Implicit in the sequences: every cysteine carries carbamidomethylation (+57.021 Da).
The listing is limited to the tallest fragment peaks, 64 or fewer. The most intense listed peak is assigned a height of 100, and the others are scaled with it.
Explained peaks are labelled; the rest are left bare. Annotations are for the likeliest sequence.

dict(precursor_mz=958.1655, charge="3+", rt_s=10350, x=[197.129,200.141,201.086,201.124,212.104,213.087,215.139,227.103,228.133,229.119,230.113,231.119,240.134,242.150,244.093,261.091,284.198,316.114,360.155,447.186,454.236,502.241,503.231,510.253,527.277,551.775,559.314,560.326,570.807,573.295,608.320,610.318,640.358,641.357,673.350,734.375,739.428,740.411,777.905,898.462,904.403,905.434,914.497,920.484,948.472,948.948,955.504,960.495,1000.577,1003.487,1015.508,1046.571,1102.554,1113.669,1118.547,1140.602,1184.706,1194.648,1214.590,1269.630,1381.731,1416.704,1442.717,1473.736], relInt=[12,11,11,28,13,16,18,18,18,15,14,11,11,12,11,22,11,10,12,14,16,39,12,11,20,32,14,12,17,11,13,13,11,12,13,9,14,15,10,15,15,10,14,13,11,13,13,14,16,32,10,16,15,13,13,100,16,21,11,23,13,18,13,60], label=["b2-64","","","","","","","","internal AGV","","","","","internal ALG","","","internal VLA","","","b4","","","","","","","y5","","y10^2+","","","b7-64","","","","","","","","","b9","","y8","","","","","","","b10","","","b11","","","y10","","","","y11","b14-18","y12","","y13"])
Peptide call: M(ox)LDAAGVTEVVLALGFEPEQVQAELAR, 90%
Elemental formula: C126H206N32O42S | Precursor mass error: +2.0 ppm | Bonds covered: 10 of 26 | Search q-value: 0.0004 | Organism: Cupriavidus metallidurans | Residues whose order the peaks leave open: M1-A4, A5-E9, L12-L14, P18-E19, Q20-Q22, A23-R27

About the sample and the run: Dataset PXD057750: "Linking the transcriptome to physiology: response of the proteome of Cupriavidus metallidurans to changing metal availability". The material is from Cupriavidus metallidurans CH34. The sample: medium: Tris-buffered mineral salt medium with sodium gluconate. Digestion enzyme: trypsin. For these measurements the instrument was Orbitrap Exploris 480 and fragmentation was done by HCD.